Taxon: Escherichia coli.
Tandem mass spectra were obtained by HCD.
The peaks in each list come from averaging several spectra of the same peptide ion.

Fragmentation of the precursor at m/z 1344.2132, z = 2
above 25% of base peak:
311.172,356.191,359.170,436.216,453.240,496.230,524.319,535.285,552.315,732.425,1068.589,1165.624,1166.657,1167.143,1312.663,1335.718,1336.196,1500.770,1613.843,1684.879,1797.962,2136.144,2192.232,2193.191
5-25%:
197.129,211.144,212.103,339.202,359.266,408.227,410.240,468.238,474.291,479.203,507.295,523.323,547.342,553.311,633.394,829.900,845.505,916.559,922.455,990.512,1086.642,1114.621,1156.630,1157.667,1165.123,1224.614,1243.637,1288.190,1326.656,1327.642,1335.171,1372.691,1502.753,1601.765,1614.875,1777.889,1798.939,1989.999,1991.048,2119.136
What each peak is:
  212.103 b2
  359.170 b3
  468.238 a4
  479.203 b4-NH3
  496.230 b4
  547.342 y5
  732.425 y7
  829.900 b16++
  845.505 y8
  916.559 y9
  1086.642 y11
  1156.630 y23-NH3++
  1157.667 y12
  1165.123 y23++
  1165.624 y23++ 13C
  1335.171 p-H2O++
  1335.718 p-NH3++
  1601.765 b15
  2192.232 y22
First choice: NPFHPFATFDTAALAGLALGQTVLSK
Confidence: 90%
Other possibilities: none in contention
From protein: Ribonuclease T (rnt, P30014)
Order taken from the database: N1-P2, P5-L14, G20-Q21, T22-K26